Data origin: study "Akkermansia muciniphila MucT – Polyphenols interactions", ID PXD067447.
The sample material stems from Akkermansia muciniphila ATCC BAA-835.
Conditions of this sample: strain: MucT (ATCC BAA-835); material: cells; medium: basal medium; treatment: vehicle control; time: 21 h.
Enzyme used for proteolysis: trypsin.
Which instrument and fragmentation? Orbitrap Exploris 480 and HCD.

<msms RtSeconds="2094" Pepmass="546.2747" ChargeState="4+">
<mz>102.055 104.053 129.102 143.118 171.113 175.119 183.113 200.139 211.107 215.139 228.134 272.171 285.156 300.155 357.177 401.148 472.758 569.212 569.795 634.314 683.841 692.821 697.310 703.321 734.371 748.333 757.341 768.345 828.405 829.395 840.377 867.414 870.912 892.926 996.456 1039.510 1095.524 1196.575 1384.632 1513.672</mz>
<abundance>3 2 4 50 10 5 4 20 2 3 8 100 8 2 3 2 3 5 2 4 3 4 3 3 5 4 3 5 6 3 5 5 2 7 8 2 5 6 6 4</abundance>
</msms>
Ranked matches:
1) GINLEGMTVEVAKHMNADPR, probability 99%
Mods: none
Molecular formula: C91H152N28O30S2
Intensity explained: 75%
Observed mass: 2181.070 Da
Residues the ladder does not order: G1-I2, G6-M7, T8-V9, A12-K13, M15-D18
Identified fragments: imm(E) 102.06, imm(M) 104.05, a2 143.12, b2 171.11, y1 175.12, int AK 200.14, int IN 228.13, y2 272.17, b3 285.16, int LEG 300.16, int NLE 357.18, y10++ 569.80, y11++ 634.31, y6 703.32, y13++ 734.37, y15++ 828.41, y7 840.38, y16++ 892.93, y9 1039.51